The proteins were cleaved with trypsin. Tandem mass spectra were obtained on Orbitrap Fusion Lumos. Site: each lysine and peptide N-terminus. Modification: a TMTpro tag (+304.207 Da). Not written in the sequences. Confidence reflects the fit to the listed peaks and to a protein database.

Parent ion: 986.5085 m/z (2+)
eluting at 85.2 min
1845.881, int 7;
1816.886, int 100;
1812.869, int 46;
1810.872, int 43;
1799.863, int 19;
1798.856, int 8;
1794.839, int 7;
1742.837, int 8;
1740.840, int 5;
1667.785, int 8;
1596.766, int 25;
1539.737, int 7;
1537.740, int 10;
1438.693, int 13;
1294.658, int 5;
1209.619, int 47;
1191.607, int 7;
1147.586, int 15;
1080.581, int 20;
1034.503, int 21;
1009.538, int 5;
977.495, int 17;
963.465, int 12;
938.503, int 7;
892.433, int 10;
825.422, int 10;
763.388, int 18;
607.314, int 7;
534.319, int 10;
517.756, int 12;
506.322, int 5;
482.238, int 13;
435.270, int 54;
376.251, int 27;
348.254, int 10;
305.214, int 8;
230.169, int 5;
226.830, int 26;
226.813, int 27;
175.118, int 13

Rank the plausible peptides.
AGTGGDEAALFAGDLFR
Posterior probability: 0.99

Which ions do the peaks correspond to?
- y1, 175.118
- whole tag, 305.214
- a1, 348.254
- b1, 376.251
- y3, 435.270
- a3, 506.322
- b3, 534.319
- y5, 607.314
- b6, 763.388
- y7, 825.422
- b7, 892.433
- y8, 938.503
- b8, 963.465
- parent-H2O++, 977.495
- y9, 1009.538
- b9, 1034.503
- y10, 1080.581
- b10, 1147.586
- y11-H2O, 1191.607
- y11, 1209.619
- b11, 1294.658
- y14, 1438.693
- b14, 1537.740
- y15, 1539.737
- y16, 1596.766